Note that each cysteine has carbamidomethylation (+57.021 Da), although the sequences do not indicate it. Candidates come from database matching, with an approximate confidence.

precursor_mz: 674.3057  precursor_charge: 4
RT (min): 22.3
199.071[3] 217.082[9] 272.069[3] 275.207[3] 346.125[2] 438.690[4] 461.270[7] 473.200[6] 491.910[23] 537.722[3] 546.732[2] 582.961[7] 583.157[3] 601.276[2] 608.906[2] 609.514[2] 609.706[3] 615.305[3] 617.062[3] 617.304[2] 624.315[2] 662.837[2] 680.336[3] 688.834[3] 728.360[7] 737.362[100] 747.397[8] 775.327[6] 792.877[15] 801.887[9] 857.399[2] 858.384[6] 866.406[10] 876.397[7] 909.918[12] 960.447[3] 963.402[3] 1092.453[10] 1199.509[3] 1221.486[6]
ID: LKECEDTSEEPEEK[GG]EGTQGEKK (good, 90%)
Mods: a diglycine remnant of ubiquitin on K14; Formula: C108H176N30O48S; Theoretical neutral mass: 2693.1974 Da; Mass error: -1.4 ppm; Cleavages seen: 10 of 21; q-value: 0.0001; Source protein: Large neutral amino acids transporter small subunit 4 (Slc43a2, Q8CGA3); Location: 389-410; Taxon: Mus musculus; Stretches of unproven order: L1-D6, E13-E15, G16-Q18, G19-E20
Ions assigned: int DT-H2O = 199.071, int DT = 217.082, y2 = 275.207, int EDT = 346.125, b7(2+) = 438.690, y4 = 461.270, b8-H2O(2+) = 473.200, y12(3+) = 491.910, b9-H2O(2+) = 537.722, b9(2+) = 546.732, y10-H2O(2+) = 615.305, y10(2+) = 624.315, y11(2+) = 688.834, y12-H2O(2+) = 728.360, y12(2+) = 737.362, y7 = 747.397, b6 = 775.327, y13-H2O(2+) = 792.877, y13(2+) = 801.887, y14-H2O(2+) = 857.399, y14(2+) = 866.406, y15(2+) = 909.918, y16(2+) = 960.447, b8 = 963.402, b9 = 1092.453, b10 = 1221.486

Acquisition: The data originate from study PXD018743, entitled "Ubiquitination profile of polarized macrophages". Sample source (organism): Mus musculus. Conditions of this sample: material: macrophages; treatment: interleukin-4; extract: K-ε-GG ubiquitin remnant peptide enrichment. Enzyme used for proteolysis: trypsin. Instrument used: Q Exactive. Fragmentation used: HCD.